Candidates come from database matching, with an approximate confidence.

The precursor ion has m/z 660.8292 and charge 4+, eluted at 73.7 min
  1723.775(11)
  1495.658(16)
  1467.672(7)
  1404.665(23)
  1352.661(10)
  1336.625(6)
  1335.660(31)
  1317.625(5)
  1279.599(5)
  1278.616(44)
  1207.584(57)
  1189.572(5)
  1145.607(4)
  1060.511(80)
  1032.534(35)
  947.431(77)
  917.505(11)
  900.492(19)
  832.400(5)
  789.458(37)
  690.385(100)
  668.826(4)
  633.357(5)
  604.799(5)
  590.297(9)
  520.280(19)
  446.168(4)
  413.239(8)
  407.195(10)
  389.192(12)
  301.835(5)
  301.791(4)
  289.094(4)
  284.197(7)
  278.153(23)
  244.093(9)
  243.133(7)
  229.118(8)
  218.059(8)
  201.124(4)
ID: TAHNGHTIDIFAGC[Carbamidomethyl]LDQVGLLEMK
How sure: very high, 99%
Runners-up: none in contention
Molecular formula: C114H182N32O36S2 | Monoisotopic mass: 2639.2836 Da | Mass error: +1.6 ppm | Share of listed intensity explained: 90% | Backbone bonds with an ion: 15 of 23 | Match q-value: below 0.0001 | Taxon: Sordaria macrospora | Order not shown by the fragments: T1-I8, M23-K24
Interpreted peaks:
* 201.12 = int(ID-CO)
* 218.06 = int(GC[Carbamidomethyl])
* 229.12 = int(ID)
* 243.13 = int(LE)
* 244.09 = int(DQ)
* 278.15 = y2
* 284.20 = int(GLL)
* 289.09 = int(AGC[Carbamidomethyl])
* 389.19 = y3-H2O
* 407.20 = y3
* 413.24 = int(GLLE)
* 446.17 = int(GC[Carbamidomethyl]LD)
* 520.28 = y4
* 633.36 = y5
* 690.39 = y6
* 789.46 = y7
* 832.40 = b8
* 900.49 = y8-NH3
* 917.51 = y8
* 947.43 = b9
* 1032.53 = y9
* 1060.51 = b10
* 1145.61 = y10
* 1189.57 = b11-H2O
* 1207.58 = b11
* 1278.62 = b12
* 1317.63 = b13-H2O
* 1335.66 = b13
* 1467.67 = a14
* 1495.66 = b14
* 1723.78 = b16

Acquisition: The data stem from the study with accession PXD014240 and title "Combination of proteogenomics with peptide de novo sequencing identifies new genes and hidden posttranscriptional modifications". Biological source: Sordaria macrospora. Proteolysis: trypsin.